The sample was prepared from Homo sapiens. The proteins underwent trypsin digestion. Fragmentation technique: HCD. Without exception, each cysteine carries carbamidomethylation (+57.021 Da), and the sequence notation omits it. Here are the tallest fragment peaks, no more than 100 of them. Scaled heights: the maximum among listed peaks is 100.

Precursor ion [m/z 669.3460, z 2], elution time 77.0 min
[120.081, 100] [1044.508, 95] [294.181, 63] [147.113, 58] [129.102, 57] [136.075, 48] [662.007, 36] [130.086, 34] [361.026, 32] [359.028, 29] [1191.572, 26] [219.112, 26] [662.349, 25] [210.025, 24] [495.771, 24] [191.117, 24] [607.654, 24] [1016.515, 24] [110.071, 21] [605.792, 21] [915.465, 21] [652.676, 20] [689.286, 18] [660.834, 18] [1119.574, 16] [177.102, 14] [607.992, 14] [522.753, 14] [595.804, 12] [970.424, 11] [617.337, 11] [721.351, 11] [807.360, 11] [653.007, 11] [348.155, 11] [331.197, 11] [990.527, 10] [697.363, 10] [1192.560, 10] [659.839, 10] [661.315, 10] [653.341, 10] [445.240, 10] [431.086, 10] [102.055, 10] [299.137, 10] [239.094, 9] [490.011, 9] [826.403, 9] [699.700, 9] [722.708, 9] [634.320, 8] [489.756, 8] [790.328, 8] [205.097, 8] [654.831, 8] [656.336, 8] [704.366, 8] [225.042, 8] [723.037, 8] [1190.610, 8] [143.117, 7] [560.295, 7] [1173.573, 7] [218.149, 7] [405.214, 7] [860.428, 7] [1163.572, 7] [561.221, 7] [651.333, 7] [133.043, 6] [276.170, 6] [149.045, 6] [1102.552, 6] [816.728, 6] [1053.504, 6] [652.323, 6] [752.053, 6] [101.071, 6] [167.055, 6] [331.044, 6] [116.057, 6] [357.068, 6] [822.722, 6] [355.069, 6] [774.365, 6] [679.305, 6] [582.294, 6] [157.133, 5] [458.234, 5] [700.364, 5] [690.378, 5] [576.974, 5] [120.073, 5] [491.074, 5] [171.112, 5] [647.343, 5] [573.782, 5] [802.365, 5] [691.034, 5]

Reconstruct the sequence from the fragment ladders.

The neutral mass of the precursor (m/z 669.3460, 2+) is 1336.677 Da.

With water plus a proton (19.018) as the starting point, the y ladder from the C-terminus reads:
y1 147.113: +128.095 = K
y2 294.181: +147.068 = F
y? 634.320: +340.139 = an open gap
y? 721.351: +87.031 = S
y? 990.527: +269.176 = maybe L/I + R; order not shown
y? 1119.574: +129.047 = E
y? 1190.610: +71.036 = A
The last y ion falls 147.07 short of MH+, which corresponds to F

The b series goes from the N-terminus, and its starting value is a proton (1.007):
b2 219.112: +218.105 = maybe A + F; order not shown
b3 348.155: +129.043 = E
b5 617.337: +269.182 = maybe L/I + R; order not shown
b6 704.366: +87.029 = S
b8 915.465: +211.099 = maybe N + P; order not shown
b9 1044.508: +129.043 = E
b10 1191.572: +147.064 = F
(MH+ - H2O) less the final b ion: 128.10 = K

These steps get as far as FAE(269.182 Da)S(211.099 Da)EFK, leaving the gaps open.

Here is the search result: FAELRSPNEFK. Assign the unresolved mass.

269.182: LR, 269.185 by calculation
211.099: PN, 211.096 by calculation
Peptide mass: 1336.678 Da (calculated).

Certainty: almost certain, 99%
Annotation: immonium E = 102.055, immonium F = 120.081, y_1-H2O = 129.102, y_1-NH3 = 130.086, y_1 = 147.113, a_2 = 191.117, b_2 = 219.112, y_2-H2O = 276.170, y_2 = 294.181, b_3 = 348.155, y_3-H2O = 405.214, b_8^2+ = 458.234, y_8^2+ = 495.771, b_9^2+ = 522.753, y_9^2+ = 560.295, y_10^2+ = 595.804, b_5 = 617.337, y_5 = 634.320, prec-NH3^2+ = 660.834, b_6 = 704.366, y_6 = 721.351, y_7-NH3 = 860.428, b_8 = 915.465, y_8 = 990.527, a_9 = 1016.515, b_9 = 1044.508, y_9-NH3 = 1102.552, y_9 = 1119.574, b_10-H2O = 1173.573, y_10 = 1190.610, b_10 = 1191.572